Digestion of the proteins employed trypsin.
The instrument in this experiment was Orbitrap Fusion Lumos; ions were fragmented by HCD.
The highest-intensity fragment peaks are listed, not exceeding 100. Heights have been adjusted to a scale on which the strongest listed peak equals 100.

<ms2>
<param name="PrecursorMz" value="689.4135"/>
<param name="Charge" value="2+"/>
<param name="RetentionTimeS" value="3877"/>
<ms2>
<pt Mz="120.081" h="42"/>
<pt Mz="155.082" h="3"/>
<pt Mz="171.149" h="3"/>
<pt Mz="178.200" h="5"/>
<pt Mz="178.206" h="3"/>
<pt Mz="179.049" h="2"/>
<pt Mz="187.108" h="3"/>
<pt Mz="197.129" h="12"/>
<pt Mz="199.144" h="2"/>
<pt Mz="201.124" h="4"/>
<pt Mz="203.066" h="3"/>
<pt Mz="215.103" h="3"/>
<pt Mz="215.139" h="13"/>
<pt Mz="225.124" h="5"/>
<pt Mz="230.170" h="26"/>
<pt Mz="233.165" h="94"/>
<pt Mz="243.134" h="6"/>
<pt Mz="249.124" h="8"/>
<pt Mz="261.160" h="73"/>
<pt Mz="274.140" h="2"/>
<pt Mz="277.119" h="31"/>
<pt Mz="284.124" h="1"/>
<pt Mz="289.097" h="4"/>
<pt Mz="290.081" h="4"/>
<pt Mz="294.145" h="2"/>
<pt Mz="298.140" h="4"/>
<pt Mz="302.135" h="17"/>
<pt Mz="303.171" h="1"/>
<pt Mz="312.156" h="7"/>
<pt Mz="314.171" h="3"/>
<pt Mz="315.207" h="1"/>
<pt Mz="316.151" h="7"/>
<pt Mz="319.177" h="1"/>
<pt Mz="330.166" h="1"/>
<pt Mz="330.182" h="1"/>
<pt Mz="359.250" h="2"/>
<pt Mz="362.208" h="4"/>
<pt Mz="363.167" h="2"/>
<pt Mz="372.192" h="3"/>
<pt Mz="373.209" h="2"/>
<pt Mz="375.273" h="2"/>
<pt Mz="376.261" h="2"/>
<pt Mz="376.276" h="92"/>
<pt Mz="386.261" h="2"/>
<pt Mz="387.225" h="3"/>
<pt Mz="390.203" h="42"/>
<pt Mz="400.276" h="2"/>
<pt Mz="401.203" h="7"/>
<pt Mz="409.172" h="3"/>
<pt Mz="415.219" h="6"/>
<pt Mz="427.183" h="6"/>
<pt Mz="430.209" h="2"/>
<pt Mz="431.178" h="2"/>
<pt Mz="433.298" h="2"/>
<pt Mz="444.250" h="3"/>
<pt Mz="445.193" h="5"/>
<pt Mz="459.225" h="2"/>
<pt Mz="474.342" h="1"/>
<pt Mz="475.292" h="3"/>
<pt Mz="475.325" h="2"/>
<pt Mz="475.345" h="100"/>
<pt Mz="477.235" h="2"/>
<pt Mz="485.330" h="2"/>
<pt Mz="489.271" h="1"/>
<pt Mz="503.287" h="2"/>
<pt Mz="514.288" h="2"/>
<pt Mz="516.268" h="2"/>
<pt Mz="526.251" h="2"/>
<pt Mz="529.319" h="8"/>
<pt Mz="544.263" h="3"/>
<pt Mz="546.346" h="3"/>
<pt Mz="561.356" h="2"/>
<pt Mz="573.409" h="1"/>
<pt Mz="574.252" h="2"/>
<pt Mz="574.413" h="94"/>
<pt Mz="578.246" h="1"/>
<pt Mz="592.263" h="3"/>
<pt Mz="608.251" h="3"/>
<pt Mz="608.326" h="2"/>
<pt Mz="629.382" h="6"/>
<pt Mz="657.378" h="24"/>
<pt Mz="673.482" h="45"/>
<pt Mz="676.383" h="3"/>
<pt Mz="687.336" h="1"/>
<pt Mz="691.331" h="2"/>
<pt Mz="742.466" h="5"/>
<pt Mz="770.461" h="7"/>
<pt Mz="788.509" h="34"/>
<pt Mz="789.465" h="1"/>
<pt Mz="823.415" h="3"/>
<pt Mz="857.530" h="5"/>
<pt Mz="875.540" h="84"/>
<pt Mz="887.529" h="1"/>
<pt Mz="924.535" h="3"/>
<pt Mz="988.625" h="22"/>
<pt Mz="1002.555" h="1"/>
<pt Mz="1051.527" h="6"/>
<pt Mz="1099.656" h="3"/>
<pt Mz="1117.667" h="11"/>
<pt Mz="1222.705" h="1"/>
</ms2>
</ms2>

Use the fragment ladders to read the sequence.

The precursor sits at m/z 689.4135 with charge 2+, so the neutral mass is 1376.812 Da.

y-ion ladder, read starting at the C-terminus, from H2O plus a proton (19.018):
y1 376.276: +357.258 = K(+229.16)
y2 475.345: +99.069 = V
y3 574.413: +99.068 = V
y4 673.482: +99.069 = V
y5 788.509: +115.027 = D
y6 875.540: +87.031 = S
y7 988.625: +113.085 = L/I
y8 1117.667: +129.042 = E
Interval from the last y ion to the full peptide (MH+): 260.15 = possibly F + L/I

b ladder from the N-terminus, baseline proton = 1.007:
b2 261.160: +260.153 = possibly F + L/I
b3 390.203: +129.043 = E
b4 503.287: +113.084 = L/I
b ion 1002.555: +499.268 = a gap of unknown composition
From the end of the b ladder to the whole peptide (MH+, less water): 357.25 = K(+229.16)

Combined: [260.153]ELSDVVVK(tmt). These steps give only the mass of each gap. Read L as L or I.

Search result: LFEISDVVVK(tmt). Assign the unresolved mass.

The gap of 260.153 is LF, calculated 260.152.
Peptide mass: 1376.812 Da (calculated).

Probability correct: 99%
Annotation: y1 at 376.28, y2 at 475.35, y3 at 574.41, y4 at 673.48, y5 at 788.51, y6 at 875.54, y7 at 988.63, y8 at 1117.67, b2 at 261.16, b3 at 390.20, b4 at 503.29, b9 at 1002.56, y1-NH3 at 359.25, y6-H2O at 857.53, y8-H2O at 1099.66, b3-H2O at 372.19, b6-H2O at 687.34, a2 at 233.17, a3 at 362.21, a4 at 475.29, internal-VV-CO at 171.15, internal-DV-CO at 187.11, internal-VV at 199.14, internal-IS at 201.12, internal-SD at 203.07, internal-DV at 215.10, internal-EI-CO at 215.14, internal-EI-H2O at 225.12, internal-EI at 243.13, internal-FE-CO at 249.12, internal-FE at 277.12, internal-SDV-H2O at 284.12, internal-ISD-H2O at 298.14, internal-SDV at 302.14, internal-EIS-H2O at 312.16, internal-DVV at 314.17, internal-ISD at 316.15, internal-EIS at 330.17, internal-SDVV at 401.20, internal-ISDV at 415.22, internal-EISD at 445.19, internal-FEIS at 477.24, imm(F) at 120.08, intact tag at 230.17